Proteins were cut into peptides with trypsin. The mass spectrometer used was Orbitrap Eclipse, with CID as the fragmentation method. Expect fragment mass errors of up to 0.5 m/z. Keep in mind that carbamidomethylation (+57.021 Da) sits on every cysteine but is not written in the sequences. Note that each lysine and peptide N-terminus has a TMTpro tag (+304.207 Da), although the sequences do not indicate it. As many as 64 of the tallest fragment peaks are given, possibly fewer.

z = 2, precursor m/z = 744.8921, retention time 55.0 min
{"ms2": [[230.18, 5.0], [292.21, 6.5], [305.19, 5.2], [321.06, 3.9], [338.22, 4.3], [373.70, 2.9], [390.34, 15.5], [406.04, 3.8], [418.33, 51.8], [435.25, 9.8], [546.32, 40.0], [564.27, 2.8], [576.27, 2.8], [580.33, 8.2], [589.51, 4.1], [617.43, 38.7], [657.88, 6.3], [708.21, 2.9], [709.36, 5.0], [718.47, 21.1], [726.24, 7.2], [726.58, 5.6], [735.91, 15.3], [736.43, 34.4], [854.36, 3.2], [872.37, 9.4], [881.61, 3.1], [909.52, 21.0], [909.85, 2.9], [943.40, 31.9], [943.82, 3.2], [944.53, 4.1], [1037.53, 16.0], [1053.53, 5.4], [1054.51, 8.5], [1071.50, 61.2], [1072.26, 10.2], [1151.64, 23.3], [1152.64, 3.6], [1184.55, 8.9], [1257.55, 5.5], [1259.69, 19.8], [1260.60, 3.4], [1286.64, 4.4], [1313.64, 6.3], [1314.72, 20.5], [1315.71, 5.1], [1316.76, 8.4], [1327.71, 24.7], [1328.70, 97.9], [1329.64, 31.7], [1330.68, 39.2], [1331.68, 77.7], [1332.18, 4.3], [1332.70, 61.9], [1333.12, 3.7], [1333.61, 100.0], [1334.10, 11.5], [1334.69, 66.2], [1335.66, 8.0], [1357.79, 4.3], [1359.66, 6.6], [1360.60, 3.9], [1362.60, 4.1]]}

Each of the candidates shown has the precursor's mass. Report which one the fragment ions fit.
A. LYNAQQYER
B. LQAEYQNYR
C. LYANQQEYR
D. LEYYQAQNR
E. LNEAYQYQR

Best fit: B
A count of matched b and y ions gives 3 for A, 12 for B, 5 for C, 5 for D and 3 for E.

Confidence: confident
Fragment ions:
338.22 y2
580.33 y4
872.37 y6
943.40 y7
1071.50 y8
418.33 b1
546.32 b2
617.43 b3
909.52 b5
1037.53 b6
1151.64 b7
1314.72 b8
435.25 y3-17
854.36 y6-18
1053.53 y8-18
1054.51 y8-17
390.34 a1
589.51 a3
718.47 a4
881.61 a5
1286.64 a8
735.91 prec-18^2
1152.64 b7 isotope
1315.71 b8 isotope